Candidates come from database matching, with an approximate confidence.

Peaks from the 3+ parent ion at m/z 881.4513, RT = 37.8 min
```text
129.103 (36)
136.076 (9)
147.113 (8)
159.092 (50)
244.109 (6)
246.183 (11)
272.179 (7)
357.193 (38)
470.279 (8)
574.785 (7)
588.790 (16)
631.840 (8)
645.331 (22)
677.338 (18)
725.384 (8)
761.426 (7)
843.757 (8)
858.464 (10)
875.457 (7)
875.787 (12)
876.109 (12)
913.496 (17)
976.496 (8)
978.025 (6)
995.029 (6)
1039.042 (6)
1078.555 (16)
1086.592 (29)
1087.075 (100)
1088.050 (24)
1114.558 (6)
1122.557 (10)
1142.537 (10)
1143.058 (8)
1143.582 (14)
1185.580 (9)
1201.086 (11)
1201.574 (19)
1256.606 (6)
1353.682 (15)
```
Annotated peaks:
147.11	y1
246.18	y2
1256.61	y11
1353.68	y12
677.34	y12++
1201.09	y21++
843.76	y22+++
588.79	b10++
645.33	b11++
1142.54	b20++
129.10	y1-H2O
875.46	precursor-H2O+++
136.08	imm Y
159.09	imm W
875.79	precursor-H2O+++ iso1
Leading candidate: IKGTNPDLIWLPGYYNDDGLIVK and a calcium ion in place of two protons (+37.947 Da), position not fixed by the fragments - 0.40; else none of these - 0.60
Precursor neutral mass: 2641.332 Da

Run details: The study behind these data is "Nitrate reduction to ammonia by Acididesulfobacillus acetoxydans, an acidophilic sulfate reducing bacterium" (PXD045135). The sample derives from Acididesulfobacillus acetoxydans. Conditions of this sample: strain: DSM 29876; material: cells; medium: anoxic basal medium with glycerol and yeast extract; time: mid-exponential phase; treatment: nitrate as electron acceptor (20 mM nitrate). Enzyme: trypsin. Acquisition details: instrument Orbitrap Exploris 480, fragmentation HCD.